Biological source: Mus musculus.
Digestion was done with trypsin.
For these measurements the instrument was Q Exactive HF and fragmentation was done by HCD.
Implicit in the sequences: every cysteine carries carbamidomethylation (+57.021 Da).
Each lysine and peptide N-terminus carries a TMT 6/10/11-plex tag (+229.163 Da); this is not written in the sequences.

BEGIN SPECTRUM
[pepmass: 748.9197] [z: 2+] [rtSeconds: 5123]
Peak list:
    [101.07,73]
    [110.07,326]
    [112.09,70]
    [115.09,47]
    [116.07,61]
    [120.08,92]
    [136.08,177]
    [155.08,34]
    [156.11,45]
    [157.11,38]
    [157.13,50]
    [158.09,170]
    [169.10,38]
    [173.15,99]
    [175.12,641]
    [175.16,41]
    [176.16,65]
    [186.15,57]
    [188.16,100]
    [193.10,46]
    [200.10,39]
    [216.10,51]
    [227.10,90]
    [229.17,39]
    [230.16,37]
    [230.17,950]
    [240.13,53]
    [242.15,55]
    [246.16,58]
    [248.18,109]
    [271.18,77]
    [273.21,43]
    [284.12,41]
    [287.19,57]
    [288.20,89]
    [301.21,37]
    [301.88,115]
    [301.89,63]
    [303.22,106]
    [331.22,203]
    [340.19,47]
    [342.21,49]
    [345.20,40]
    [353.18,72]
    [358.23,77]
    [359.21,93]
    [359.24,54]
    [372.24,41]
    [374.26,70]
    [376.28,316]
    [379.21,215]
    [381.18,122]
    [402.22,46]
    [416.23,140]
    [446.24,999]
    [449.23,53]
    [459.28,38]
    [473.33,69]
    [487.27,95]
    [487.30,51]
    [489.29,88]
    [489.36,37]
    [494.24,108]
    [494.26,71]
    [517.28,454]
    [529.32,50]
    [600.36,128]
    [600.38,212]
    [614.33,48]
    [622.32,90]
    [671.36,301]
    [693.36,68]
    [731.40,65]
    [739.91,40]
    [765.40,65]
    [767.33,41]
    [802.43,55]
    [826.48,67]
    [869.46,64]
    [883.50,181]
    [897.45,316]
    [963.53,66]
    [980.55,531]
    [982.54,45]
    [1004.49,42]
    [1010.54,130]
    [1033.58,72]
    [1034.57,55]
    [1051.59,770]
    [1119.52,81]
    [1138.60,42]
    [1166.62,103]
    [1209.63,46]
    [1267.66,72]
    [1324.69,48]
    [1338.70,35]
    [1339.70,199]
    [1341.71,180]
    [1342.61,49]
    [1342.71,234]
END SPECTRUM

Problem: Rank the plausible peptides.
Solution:
1. TDAPGPELQALR | 0.99

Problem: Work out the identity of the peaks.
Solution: 175.12 = y1, 288.20 = y2, 359.24 = y3, 487.30 = y4, 600.38 = y5, 826.48 = y7, 883.50 = y8, 980.55 = y9, 1051.59 = y10, 1166.62 = y11, 331.22 = b1, 446.24 = b2, 517.28 = b3, 614.33 = b4, 671.36 = b5, 897.45 = b7, 1010.54 = b8, 1138.60 = b9, 1209.63 = b10, 157.11 = y1-H2O, 158.09 = y1-NH3, 271.18 = y2-NH3, 342.21 = y3-NH3, 963.53 = y9-NH3, 1033.58 = y10-H2O, 1034.57 = y10-NH3, 303.22 = a1, 489.29 = a3, 869.46 = a7, 982.54 = a8, 739.91 = precursor-H2O 2+, 155.08 = PG internal, 169.10 = AP internal, 200.10 = QA internal, 227.10 = PE internal, 242.15 = LQ internal, 284.12 = DAP internal, 340.19 = PEL internal, 381.18 = PGPE internal, 494.26 = PGPEL internal, 622.32 = PGPELQ internal, 101.07 = imm. Q, 112.09 = imm. R-NH3, 230.17 = intact tag

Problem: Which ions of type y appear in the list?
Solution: y1, y2, y3, y4, y5, y7, y8, y9, y10 and y11.

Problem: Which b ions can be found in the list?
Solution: b1, b2, b3, b4, b5, b7, b8, b9 and b10.